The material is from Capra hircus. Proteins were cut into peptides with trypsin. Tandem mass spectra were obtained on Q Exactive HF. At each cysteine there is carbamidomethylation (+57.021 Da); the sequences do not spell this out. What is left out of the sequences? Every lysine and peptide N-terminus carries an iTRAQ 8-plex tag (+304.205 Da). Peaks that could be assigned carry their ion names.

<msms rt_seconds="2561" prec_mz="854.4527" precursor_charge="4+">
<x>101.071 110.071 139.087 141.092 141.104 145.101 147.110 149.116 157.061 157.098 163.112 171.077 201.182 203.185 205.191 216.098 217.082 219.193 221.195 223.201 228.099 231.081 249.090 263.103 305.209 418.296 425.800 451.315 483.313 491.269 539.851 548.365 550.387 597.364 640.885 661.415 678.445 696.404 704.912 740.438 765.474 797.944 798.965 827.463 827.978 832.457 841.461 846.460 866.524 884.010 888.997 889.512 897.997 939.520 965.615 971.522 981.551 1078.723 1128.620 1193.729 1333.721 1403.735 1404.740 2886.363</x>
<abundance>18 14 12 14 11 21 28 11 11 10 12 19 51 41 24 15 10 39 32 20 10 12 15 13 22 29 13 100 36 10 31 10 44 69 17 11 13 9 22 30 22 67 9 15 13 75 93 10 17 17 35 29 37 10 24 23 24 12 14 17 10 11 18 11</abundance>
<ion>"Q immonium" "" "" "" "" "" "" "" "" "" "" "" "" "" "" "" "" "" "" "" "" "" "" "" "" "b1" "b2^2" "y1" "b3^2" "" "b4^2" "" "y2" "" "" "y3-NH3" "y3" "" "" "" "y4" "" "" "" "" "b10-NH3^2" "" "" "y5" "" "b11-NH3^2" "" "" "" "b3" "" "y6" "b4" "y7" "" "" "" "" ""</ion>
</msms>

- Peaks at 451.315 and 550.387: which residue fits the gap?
  Observed 99.072, residue mass 99.068, matched to valine (V).

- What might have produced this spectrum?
  LKDLNSQADSLM(+15.99)TSSAFDTSQVK
Est. probability: 99%

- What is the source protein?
  Spectrin alpha chain, non-erythrocytic 1 (A0A8C2SGB4), residues 1719 to 1741 (shared; other genes: 4).

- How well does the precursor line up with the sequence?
  The calculated m/z equals 854.4602; accordingly, the error equals -8.8 ppm.